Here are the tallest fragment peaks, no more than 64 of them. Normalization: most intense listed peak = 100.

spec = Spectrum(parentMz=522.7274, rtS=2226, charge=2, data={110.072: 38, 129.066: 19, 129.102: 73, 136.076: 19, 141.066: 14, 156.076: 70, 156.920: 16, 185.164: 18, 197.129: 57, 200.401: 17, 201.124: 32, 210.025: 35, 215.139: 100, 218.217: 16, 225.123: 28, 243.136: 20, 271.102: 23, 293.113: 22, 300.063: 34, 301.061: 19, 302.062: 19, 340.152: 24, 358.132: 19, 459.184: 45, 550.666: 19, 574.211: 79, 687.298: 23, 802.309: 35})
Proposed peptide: EIDLDTSDH
Assignment confidence: 0.99
Other contenders: none found
Molecular formula: C42H65N11O20; Precursor mass error: -0.5 ppm; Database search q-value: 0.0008; Organism: Homo sapiens; Measured neutral mass: 1043.440 Da; Order taken from the database: E1-I2
Fragment assignments:
110.072 H immonium
156.076 y1
215.139 a2
225.123 b2-H2O
243.136 b2
271.102 y2
340.152 b3-H2O
358.132 y3
459.184 y4
574.211 y5
687.298 y6
802.309 y7

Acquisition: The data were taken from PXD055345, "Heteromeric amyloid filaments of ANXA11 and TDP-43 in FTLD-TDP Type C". The biological material was derived from Homo sapiens. Recorded for this sample: material: prefrontal cortex, sarkosyl-insoluble filament extract; clinical group: FTLD-TDP type C; extract: sarkosyl-insoluble, chymotrypsin digest; fraction: 5. Proteins were subjected to digestion with chymotrypsin. The mass spectrometer used was Q Exactive Plus, with HCD as the fragmentation method.